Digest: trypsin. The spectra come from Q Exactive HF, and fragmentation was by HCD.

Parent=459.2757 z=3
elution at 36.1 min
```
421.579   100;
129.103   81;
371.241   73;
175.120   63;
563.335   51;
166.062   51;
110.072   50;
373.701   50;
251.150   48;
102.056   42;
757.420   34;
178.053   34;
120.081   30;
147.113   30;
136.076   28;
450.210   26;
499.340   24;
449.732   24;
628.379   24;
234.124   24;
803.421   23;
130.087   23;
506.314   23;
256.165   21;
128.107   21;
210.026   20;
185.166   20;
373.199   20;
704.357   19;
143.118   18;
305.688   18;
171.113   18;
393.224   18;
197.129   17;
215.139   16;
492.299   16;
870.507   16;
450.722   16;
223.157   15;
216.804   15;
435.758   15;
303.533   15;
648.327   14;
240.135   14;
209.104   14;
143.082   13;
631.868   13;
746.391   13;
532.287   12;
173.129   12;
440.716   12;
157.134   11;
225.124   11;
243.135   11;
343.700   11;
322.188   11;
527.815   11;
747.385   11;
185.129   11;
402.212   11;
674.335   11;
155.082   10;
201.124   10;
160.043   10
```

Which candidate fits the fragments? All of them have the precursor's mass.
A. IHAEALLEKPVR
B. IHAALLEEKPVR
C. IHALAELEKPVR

The answer is B. b and y ions matched to peaks: 9 for A, 15 for B and 12 for C.

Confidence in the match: very high
Assignments:
imm E	102.056
imm H	110.072
y1	175.120
a2	223.157
b2	251.150
internal-AAL	256.165
y5-18^2	305.688
b3	322.188
y3	371.241
b4	393.224
y11^3	421.579
y7^2	435.758
y8^2	492.299
y4	499.340
b5	506.314
y9^2	527.815
y10^2	563.335
y5	628.379
y11^2	631.868
y6	757.420
y7	870.507